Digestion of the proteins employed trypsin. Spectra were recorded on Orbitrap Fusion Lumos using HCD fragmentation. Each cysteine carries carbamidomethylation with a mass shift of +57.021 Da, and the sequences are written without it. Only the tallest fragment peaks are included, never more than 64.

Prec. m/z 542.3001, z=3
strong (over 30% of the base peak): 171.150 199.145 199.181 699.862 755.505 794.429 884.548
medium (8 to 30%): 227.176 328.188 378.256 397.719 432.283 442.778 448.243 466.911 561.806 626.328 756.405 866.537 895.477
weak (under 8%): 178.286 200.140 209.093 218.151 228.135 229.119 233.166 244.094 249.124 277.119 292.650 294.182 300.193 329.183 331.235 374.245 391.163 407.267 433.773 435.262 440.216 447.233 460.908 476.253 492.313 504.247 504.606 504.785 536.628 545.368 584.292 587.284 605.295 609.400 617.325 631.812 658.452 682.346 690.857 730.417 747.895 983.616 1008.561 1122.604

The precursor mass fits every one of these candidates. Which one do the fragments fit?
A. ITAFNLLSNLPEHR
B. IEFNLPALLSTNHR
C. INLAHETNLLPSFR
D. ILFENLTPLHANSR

Candidate D.

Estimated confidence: very high, 99%
Matched peaks: 199.181 a2; 200.140 int. NL-CO; 227.176 b2; 228.135 int. NL; 244.094 int. EN; 249.124 int. FE-CO; 277.119 int. FE; 292.650 y5++; 329.183 int. NLT; 374.245 b3; 391.163 int. FEN; 397.719 y7++; 447.233 y4; 448.243 y8++; 466.911 y12+++; 504.247 int. LFEN; 504.606 y13+++; 504.785 y9++; 536.628 precursor-NH3+++; 561.806 y10++; 584.292 y5; 626.328 y11++; 690.857 y12-H2O++; 699.862 y12++; 730.417 b6; 747.895 y13-NH3++; 756.405 y13++; 794.429 y7; 895.477 y8; 1008.561 y9; 1122.604 y10